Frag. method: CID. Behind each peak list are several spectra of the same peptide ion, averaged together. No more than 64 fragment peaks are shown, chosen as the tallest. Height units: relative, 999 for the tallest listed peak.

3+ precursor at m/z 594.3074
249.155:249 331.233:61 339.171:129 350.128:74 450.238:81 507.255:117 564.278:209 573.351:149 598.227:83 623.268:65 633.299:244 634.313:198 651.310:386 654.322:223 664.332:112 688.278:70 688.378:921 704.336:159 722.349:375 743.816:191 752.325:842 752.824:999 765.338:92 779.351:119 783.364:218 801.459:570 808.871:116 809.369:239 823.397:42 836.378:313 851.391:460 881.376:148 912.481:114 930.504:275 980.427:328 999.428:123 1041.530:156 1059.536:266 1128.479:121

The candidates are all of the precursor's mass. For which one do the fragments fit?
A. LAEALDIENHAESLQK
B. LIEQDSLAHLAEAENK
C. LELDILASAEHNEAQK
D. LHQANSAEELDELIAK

D
Matched fragment ions of the b and y series: 0 for A, 0 for B, 1 for C and 12 for D.

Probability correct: 99%
Annotated peaks:
331.233 → y(3)
450.238 → b(4)
564.278 → b(5)
573.351 → y(5)
633.299 → b(6)-H2O
651.310 → b(6)
688.378 → y(6)
704.336 → b(7)-H2O
722.349 → b(7)
801.459 → y(7)
809.369 → b(15)-NH3^2+
823.397 → a(8)
851.391 → b(8)
912.481 → y(8)-H2O
930.504 → y(8)
980.427 → b(9)
1041.530 → y(9)-H2O
1059.536 → y(9)